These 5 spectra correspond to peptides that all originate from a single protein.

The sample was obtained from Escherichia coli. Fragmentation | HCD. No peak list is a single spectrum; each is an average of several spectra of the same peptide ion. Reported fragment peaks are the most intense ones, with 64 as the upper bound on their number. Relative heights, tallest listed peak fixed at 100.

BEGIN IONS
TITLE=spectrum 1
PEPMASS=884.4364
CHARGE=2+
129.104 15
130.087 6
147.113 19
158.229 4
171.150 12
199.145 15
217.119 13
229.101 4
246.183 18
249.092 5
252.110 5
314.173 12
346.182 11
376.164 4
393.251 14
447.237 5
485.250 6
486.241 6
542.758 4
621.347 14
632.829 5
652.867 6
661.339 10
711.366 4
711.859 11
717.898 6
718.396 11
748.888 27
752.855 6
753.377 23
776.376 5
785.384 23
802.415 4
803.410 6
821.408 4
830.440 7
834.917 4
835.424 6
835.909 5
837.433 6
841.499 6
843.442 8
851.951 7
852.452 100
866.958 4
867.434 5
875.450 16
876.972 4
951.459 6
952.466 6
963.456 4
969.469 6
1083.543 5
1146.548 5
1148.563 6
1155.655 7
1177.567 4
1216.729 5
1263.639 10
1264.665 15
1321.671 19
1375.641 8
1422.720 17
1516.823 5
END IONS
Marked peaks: [(129.104, "y1-H2O"), (130.087, "y1-NH3"), (147.113, "y1"), (171.150, "a2"), (199.145, "b2"), (229.101, "PM internal"), (246.183, "y2"), (249.092, "M(ox)T internal"), (346.182, "b3"), (393.251, "y3"), (447.237, "b4"), (486.241, "b5-H2O"), (621.347, "y5"), (632.829, "y11++"), (661.339, "y12++"), (711.859, "y13++"), (752.855, "b14-H2O++"), (753.377, "y14-CH4SO++"), (776.376, "y14-H2O++"), (785.384, "y14++"), (802.415, "b15-H2O++"), (834.917, "y15++"), (835.424, "y15++ M+1"), (837.433, "y7"), (852.452, "precursor-CH4SO++"), (875.450, "precursor-H2O++"), (952.466, "y8"), (1083.543, "b11-CH4SO"), (1264.665, "y11"), (1321.671, "y12"), (1375.641, "b13"), (1422.720, "y13")]
Best candidate: VVM(ox)TGPSKDN(deam)TPMFVK
Conf.: almost certain, 99%

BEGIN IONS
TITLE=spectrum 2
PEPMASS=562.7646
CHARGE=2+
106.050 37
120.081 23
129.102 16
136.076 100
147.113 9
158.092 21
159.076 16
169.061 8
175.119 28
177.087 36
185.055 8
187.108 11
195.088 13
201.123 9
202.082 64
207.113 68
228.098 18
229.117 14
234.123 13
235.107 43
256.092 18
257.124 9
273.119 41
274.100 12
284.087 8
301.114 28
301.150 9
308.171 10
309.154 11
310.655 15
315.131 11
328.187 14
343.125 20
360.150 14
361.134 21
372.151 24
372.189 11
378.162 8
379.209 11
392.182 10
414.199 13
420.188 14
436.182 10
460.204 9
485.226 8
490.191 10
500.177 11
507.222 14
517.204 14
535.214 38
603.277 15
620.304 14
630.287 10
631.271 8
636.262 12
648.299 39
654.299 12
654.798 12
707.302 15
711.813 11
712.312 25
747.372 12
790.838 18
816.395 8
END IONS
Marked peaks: [(106.050, "y1"), (136.076, "Imm-Y"), (159.076, "y2-H2O"), (177.087, "y2"), (187.108, "VS internal"), (201.123, "DI-CO internal"), (202.082, "SN internal"), (207.113, "a2"), (229.117, "DI internal"), (235.107, "b2"), (257.124, "AGQ internal"), (273.119, "y3-H2O"), (274.100, "y3-NH3"), (301.114, "GQD internal"), (301.150, "VSN internal"), (328.187, "DIV internal"), (360.150, "y4-H2O"), (361.134, "y4-NH3"), (372.151, "AGQD internal"), (372.189, "VSNA internal"), (378.162, "y4"), (414.199, "GQDI internal"), (420.188, "b4"), (460.204, "y5-NH3"), (507.222, "a5"), (517.204, "b5-H2O"), (535.214, "b5"), (620.304, "a6"), (630.287, "b6-H2O"), (631.271, "b6-NH3"), (648.299, "b6"), (747.372, "b7"), (816.395, "b8-H2O")]
Best candidate: YAGQDIVSNAS
Conf.: almost certain, 99%

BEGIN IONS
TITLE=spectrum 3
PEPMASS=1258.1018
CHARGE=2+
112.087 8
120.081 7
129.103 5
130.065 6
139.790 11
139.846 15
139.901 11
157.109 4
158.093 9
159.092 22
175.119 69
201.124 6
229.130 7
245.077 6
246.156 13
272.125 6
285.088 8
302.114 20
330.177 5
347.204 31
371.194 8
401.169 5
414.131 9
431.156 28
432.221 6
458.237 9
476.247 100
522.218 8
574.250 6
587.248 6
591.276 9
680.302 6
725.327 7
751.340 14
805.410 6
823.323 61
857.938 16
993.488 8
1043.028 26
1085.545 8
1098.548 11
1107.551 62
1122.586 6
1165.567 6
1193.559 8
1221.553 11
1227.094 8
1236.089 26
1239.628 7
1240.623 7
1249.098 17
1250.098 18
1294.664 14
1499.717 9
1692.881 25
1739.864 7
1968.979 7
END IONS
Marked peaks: [(112.087, "Imm-R-NH3"), (120.081, "Imm-F"), (157.109, "y1-H2O"), (158.093, "y1-NH3"), (159.092, "Imm-W"), (175.119, "y1"), (229.130, "y2-NH3"), (245.077, "DE internal"), (246.156, "y2"), (272.125, "AEA internal"), (302.114, "b2"), (330.177, "y3-NH3"), (347.204, "y3"), (371.194, "VAEA internal"), (401.169, "DEVG internal"), (431.156, "b3"), (458.237, "y4-H2O"), (476.247, "y4"), (574.250, "y5-NH3"), (587.248, "b5"), (591.276, "y5"), (805.410, "y7"), (823.323, "b7"), (993.488, "y19++"), (1043.028, "y20++"), (1098.548, "y21-H2O++"), (1107.551, "y21++"), (1122.586, "y10"), (1249.098, "precursor-H2O++"), (1294.664, "y12"), (1692.881, "y16")]
Best candidate: WDEVGVDVVAEATGLFLTDETAR, carrying a sodium ion in place of a proton (+21.982 Da) at an undetermined site
Conf.: almost certain, 99%

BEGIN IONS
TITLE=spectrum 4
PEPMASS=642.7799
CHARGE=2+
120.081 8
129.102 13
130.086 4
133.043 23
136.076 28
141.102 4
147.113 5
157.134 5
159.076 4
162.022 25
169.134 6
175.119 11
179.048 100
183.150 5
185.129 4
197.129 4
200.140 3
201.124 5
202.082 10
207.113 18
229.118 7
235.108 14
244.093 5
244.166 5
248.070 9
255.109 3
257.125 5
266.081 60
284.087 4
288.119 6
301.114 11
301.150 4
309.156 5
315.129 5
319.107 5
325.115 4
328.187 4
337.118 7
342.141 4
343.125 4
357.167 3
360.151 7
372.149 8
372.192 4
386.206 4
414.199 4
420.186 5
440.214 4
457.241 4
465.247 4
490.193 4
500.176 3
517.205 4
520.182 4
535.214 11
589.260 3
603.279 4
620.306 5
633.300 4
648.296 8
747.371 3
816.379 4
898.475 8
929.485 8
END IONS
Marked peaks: [(133.043, "Imm-C(cam)"), (136.076, "Imm-Y"), (159.076, "AS internal"), (179.048, "y1"), (201.124, "DI-CO internal"), (202.082, "SN internal"), (207.113, "a2"), (229.118, "DI internal"), (235.108, "b2"), (244.093, "QD internal"), (248.070, "y2-H2O"), (257.125, "AGQ internal"), (266.081, "y2"), (301.114, "GQD internal"), (301.150, "VSN internal"), (319.107, "y3-H2O"), (328.187, "DIV internal"), (337.118, "y3"), (360.151, "SNAS internal"), (372.149, "AGQD internal"), (372.192, "VSNA internal"), (414.199, "GQDI internal"), (420.186, "b4"), (517.205, "b5-H2O"), (520.182, "y5-H2O"), (535.214, "b5"), (620.306, "a6"), (648.296, "b6"), (747.371, "b7")]
Best candidate: YAGQDIVSNASC(cam)
Conf.: almost certain, 99%

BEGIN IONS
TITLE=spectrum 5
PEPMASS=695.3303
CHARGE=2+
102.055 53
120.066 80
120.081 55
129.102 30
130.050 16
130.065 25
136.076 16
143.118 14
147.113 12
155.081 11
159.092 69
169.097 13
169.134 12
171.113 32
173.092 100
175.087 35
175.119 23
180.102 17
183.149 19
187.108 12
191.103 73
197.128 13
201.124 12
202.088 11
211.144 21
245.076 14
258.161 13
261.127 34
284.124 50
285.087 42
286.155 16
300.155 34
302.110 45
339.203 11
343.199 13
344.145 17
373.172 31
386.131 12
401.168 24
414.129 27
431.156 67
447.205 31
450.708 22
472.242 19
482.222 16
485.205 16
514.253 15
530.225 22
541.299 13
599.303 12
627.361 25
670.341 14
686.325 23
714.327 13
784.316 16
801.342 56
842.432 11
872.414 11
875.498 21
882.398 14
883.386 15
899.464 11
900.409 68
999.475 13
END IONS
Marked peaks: [(102.055, "y1-H2O"), (120.066, "y1"), (143.118, "VA-CO internal"), (159.092, "Imm-W"), (171.113, "VA internal"), (173.092, "y2-H2O"), (191.103, "y2"), (245.076, "DE internal"), (300.155, "VAE internal"), (302.110, "b2"), (344.145, "DEV internal"), (373.172, "y4-H2O"), (401.168, "DEVG internal"), (431.156, "b3"), (472.242, "y5-H2O"), (530.225, "b4"), (801.342, "b7"), (842.432, "y9-H2O"), (872.414, "a8"), (882.398, "b8-H2O"), (883.386, "b8-H2O M+1"), (900.409, "b8"), (999.475, "b9")]
Best candidate: WDEVGVDVVAEAT
Conf.: almost certain, 99%

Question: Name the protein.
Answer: Glyceraldehyde-3-phosphate dehydrogenase A (gapA, P0A9B2).

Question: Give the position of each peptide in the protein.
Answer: WDEVGVDVVAEAT (85-97), WDEVGVDVVAEATGLFLTDETAR (85-107), VVMTGPSKDNTPMFVK (117-132), YAGQDIVSNAS (139-149), YAGQDIVSNASC (139-150).

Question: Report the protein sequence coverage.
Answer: 15%, that is 51 of 331 residues.